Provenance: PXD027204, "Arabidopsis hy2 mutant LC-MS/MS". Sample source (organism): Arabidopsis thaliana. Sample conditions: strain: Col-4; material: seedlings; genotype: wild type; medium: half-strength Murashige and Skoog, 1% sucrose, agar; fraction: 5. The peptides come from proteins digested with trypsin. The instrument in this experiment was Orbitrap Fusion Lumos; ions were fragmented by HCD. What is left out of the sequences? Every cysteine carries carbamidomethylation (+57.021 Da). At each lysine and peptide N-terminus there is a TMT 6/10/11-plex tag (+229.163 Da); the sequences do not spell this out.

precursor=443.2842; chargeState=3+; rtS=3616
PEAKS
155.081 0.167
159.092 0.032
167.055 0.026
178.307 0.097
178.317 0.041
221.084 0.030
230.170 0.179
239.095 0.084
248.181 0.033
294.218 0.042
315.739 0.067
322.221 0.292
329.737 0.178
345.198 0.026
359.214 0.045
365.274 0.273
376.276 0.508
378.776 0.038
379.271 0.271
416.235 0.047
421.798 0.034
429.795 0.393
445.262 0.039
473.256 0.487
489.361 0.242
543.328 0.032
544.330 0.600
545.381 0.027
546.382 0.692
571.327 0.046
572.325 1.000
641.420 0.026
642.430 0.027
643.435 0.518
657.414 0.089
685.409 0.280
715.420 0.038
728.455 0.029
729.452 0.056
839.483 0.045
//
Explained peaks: y1 +K = 376.276, y2 +I = 489.361, y3 +G = 546.382, y4 +P = 643.435, y4^2 = 322.221, b1 +E = 359.214, b2 +G = 416.235, b3 +G = 473.256, b4 +V = 572.325, b5 +L = 685.409, b7 +PG = 839.483, a3 = 445.262, a4 = 544.330, a5 = 657.414, internal PG = 155.081, tag ion = 230.170
Top hit: EGGVLPGIK
ID confidence: 99%
Modified residues: only the fixed ones; Molecular formula: C55[13C]8H108N12[15N]2O16; Precursor mass error: +2.3 ppm; Explained intensity: 73%; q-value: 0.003; Order not fixed by the main ion series: none